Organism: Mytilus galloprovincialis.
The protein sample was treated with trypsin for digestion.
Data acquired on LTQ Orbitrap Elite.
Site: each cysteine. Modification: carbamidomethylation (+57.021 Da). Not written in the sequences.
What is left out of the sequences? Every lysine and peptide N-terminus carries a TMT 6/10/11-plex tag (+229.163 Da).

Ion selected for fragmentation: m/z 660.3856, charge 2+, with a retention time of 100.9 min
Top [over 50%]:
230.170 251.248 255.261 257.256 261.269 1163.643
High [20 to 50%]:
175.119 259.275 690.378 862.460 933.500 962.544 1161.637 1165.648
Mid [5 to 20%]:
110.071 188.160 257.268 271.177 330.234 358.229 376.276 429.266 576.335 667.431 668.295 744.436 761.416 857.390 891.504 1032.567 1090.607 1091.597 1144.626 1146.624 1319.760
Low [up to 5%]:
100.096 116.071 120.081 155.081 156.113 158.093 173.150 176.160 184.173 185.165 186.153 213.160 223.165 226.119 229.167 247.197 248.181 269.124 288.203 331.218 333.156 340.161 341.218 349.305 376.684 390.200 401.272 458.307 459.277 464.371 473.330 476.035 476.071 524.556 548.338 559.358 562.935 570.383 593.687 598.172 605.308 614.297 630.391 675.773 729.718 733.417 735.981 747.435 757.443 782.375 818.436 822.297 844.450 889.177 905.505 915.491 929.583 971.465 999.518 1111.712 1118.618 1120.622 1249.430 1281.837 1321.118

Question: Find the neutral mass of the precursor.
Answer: The value is 1318.757 Da, the product of (m/z − 1.00728) and 2.

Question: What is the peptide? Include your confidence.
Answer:
* QAFNATAVIR - confident

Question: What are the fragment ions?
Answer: y1 at 175.12, y2 at 288.20, y4 at 458.31, y5 at 559.36, y6 at 630.39, y7 at 744.44, y8 at 891.50, y9 at 962.54, b1 at 358.23, b2 at 429.27, b3 at 576.34, b4 at 690.38, b5 at 761.42, b6 at 862.46, b7 at 933.50, b8 at 1032.57, y1-NH3 at 158.09, y2-NH3 at 271.18, b6-H2O at 844.45, b7-H2O at 915.49, a1 at 330.23, a2 at 401.27, a3 at 548.34, a5 at 733.42, a7 at 905.51, precursor at 1319.76, int. AFN at 333.16, imm F at 120.08, intact tag at 230.17

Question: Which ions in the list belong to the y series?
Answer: y1, y2, y4, y5, y6, y7, y8 and y9.